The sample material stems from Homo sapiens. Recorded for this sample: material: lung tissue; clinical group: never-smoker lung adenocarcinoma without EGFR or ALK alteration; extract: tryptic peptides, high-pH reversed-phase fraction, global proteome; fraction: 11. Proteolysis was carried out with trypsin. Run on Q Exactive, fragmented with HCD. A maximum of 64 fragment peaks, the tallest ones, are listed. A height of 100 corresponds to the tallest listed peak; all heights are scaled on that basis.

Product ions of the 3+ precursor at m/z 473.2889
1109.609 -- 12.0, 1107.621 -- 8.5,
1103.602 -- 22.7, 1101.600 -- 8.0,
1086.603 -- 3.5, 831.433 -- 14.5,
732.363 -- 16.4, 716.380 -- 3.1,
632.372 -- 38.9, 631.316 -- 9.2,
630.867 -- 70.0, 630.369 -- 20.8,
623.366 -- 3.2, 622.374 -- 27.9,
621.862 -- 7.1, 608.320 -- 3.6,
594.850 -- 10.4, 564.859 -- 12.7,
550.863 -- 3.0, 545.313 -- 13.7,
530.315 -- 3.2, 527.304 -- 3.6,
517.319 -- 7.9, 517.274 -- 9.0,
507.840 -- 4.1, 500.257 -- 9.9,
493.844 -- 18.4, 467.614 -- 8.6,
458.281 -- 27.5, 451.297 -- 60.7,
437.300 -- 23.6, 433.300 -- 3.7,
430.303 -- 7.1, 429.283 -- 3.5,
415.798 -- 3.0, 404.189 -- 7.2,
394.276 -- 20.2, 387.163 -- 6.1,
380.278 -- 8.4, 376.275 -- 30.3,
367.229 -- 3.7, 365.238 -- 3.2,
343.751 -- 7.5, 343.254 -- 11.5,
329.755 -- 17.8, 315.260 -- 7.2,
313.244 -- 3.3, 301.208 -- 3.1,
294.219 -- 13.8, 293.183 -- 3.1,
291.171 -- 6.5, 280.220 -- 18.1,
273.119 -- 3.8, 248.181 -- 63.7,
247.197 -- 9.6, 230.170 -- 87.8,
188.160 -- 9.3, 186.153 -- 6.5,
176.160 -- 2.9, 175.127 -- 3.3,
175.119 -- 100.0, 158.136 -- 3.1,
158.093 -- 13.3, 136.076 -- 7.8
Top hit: (+229.16)-K(+229.16)VTNINDR (99%)
PTMs: a TMT 6/10/11-plex tag on the N-terminus and a TMT 6/10/11-plex tag on K1
Chemical formula: C55[13C]8H110N16[15N]2O18
Bonds covered: 7 of 7
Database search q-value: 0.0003
Species: Homo sapiens
Measured neutral mass: 1416.845 Da
Order not shown by the fragments: none
Assignments: 175.119 y1 | 404.189 y3 | 517.274 y4 | 631.316 y5 | 732.363 y6 | 831.433 y7 | 294.219 b1++ | 343.751 b2++ | 394.276 b3++ | 451.297 b4++ | 507.840 b5++ | 564.859 b6++ | 622.374 b7++ | 158.093 y1-NH3 | 273.119 y2-NH3 | 387.163 y3-NH3 | 467.614 parent-NH3+++ | 230.170 cleaved tag